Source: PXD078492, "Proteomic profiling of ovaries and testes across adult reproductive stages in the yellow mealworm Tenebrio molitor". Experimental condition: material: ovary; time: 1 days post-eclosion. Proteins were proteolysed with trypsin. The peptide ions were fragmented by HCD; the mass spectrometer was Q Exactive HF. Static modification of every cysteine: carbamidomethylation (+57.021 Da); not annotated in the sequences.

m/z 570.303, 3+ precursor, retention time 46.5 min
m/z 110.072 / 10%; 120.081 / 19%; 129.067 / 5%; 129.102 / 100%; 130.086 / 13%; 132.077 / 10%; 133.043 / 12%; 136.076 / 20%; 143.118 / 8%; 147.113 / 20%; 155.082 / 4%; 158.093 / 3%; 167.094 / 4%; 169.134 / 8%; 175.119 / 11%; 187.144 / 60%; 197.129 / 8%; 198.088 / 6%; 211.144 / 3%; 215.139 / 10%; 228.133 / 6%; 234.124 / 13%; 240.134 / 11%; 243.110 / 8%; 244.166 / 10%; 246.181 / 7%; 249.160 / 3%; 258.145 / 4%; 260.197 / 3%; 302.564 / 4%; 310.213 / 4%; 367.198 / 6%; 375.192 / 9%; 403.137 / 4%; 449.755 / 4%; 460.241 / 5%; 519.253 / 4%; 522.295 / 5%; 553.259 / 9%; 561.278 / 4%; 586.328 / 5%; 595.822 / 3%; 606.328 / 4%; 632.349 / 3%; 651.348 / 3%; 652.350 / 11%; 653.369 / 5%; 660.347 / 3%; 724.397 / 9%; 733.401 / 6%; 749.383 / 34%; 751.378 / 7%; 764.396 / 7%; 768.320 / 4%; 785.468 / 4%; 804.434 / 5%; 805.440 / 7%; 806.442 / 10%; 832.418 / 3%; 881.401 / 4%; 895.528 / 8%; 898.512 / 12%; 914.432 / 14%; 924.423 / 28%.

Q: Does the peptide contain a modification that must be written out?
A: Yes. On the peptide: deamidation on Q7.

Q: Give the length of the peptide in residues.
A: It contains 15 residues.

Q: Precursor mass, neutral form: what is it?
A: With 1.00728 as the proton mass, (m/z − 1.00728) × 3 = 1707.887 Da.

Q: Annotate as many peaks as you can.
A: 147.113 -> y1, 367.198 -> y3, 553.259 -> y5, 749.383 -> y7, 375.192 -> y7++, 595.822 -> y11++, 660.347 -> y12++, 724.397 -> y13++, 519.253 -> b4, 632.349 -> b5, 832.418 -> b7, 129.102 -> y1-H2O, 130.086 -> y1-NH3, 651.348 -> y12-H2O++, 234.124 -> a2, 120.081 -> imm(F), 136.076 -> imm(Y)

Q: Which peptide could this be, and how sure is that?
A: NFKELAQ(deam)KPVGEGYK, very high, 98%

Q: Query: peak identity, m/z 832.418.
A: Ion: b7. m/z: 832.418. Corresponds to the first 7 residues (NFKELAQ), charge 1+.

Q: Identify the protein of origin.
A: Peptidyl-prolyl cis-trans isomerase (GEV33_011088, A0A8J6HC67), residues 64 to 78.

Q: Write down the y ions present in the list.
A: y1, y3, y5, y7, y11, y12 and y13.